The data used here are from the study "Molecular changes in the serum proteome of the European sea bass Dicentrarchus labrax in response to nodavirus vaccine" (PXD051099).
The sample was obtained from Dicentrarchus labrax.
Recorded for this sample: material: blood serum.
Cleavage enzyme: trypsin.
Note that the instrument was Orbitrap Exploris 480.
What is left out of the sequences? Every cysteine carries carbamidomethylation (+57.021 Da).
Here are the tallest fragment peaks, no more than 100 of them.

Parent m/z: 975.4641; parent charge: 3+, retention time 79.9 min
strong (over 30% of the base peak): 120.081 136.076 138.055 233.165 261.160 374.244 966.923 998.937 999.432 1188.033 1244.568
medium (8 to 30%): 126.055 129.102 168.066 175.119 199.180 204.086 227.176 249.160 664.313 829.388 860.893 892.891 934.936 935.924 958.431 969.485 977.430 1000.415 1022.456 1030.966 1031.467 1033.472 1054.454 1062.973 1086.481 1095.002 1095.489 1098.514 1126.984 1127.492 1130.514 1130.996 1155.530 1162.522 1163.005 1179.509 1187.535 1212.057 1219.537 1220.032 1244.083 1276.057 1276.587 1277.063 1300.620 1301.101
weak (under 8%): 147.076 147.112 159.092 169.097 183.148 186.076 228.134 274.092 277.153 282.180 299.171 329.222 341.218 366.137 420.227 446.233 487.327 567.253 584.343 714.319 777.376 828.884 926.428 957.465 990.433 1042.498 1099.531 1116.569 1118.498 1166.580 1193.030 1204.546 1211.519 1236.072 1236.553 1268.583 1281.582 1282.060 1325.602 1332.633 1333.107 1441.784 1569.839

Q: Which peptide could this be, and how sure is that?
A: FLILNAQQPDGM(ox)FREDGYVFSSAM(ox)R (99%)

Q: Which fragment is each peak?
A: 120.081: imm F; 136.076: imm Y; 175.119: y1; 233.165: a2; 261.160: b2; 299.171: int(LNA); 341.218: int(ILN); 374.244: b3; 487.327: b4; 567.253: y5; 584.343: b5-NH3; 714.319: y6; 860.893: y15-CH4SO 2+; 892.891: y15 2+; 958.431: y8-H2O; 969.485: y9-CH4SO; 990.433: y17-NH3 2+; 998.937: y17 2+; 999.432: y17 2+ isotope; 1030.966: y18-CH4SO 2+; 1031.467: y18-CH4SO 2+ isotope; 1033.472: y9; 1054.454: y18-NH3 2+; 1062.973: y18 2+; 1126.984: y19 2+; 1127.492: y19 2+ isotope; 1130.514: y10-H2O; 1162.522: y20 2+; 1187.535: y21-CH4SO 2+; 1188.033: y21-CH4SO 2+ isotope; 1219.537: y21 2+; 1220.032: y21 2+ isotope; 1276.057: y22 2+; 1300.620: y23-CH4SO 2+; 1332.633: y23 2+

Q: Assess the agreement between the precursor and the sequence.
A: Against the calculated m/z of 975.4617, the error is +2.5 ppm.